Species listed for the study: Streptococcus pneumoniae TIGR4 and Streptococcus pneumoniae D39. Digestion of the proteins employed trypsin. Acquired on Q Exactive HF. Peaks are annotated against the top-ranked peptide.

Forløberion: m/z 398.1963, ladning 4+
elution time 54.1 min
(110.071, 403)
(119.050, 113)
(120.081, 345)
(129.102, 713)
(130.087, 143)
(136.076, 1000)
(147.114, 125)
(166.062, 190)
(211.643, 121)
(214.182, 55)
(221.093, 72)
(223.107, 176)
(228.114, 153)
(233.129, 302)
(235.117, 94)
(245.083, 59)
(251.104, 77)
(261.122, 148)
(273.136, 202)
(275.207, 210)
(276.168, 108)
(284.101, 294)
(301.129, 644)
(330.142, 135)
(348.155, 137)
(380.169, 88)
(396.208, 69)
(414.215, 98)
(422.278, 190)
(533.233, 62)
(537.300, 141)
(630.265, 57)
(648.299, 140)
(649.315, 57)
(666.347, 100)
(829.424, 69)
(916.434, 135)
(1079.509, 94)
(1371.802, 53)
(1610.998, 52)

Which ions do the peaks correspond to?
136.076  immonium Y
129.102  y1-18
301.129  int. YH
110.071  immonium H
120.081  immonium F
233.129  int. PY-28
275.207  y2
273.136  int. YH-28
422.278  y3
223.107  int. YS-28
261.122  int. PY
130.087  y1-17
537.300  y4
648.299  y10-18^2+
348.155  int. PYS
916.434  y7
147.114  y1
211.643  y3^2+
666.347  y5
414.215  b3
1079.509  y8
251.104  int. YS
396.208  b3-18
829.424  y6
649.315  y5-17

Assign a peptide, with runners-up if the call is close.
LYHPYSYEDFKK
Certainty: high, 99%

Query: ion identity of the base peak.
m/z 136.076 is assigned as immonium Y, that is, the immonium ion of tyrosine.

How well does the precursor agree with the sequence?
We calculate m/z 398.1963, so the error is -0.1 ppm.

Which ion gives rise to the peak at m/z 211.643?
m/z 211.643 is due to y3^2+, that is, the last 3 residues (FKK), charge 2+.